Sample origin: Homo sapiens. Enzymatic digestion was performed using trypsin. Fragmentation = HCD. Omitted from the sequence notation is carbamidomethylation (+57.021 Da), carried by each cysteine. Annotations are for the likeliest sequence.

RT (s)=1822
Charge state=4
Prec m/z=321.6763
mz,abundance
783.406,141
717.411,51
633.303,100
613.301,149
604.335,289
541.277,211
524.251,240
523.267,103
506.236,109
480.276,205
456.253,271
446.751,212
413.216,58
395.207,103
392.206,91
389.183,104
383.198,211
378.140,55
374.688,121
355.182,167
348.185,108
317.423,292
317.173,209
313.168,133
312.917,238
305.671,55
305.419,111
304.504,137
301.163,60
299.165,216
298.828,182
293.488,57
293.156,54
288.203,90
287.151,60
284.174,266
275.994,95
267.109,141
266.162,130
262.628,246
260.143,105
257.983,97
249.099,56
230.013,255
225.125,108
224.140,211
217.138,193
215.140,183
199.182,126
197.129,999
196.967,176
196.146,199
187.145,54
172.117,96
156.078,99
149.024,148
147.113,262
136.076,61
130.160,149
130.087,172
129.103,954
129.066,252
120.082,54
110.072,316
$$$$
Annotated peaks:
y_1 147.11
y_2 284.17
y_3 413.22
y_4 541.28
y_6 783.41
y_6^2 392.21
y_7^2 456.25
y_7^3 304.50
y_8^3 348.19
y_1-H2O 129.10
y_1-NH3 130.09
y_2-H2O 266.16
y_3-H2O 395.21
y_4-H2O 523.27
y_4-NH3 524.25
y_4-NH3^2 262.63
y_6-H2O^2 383.20
b_2-H2O 224.14
b_2-NH3 225.13
b_3-H2O 355.18
b_5-NH3 613.30
precursor-H2O^4 317.17
precursor-NH3^4 317.42
Imm-H 110.07
Plausible peptides: {"QIMKEIQEHK": "99%"}
PTMs: none | Molecular formula: C55H94N16O17S | Monoisotopic mass: 1282.6704 Da | Share of listed intensity explained: 46% | Bond coverage: 7 of 9 | Source protein: Septin-7 (SEPTIN7, Q16181) | Location: 210-219 | Protein's organism: Homo sapiens | Residues the ladder does not order: Q1-I2, E5-I6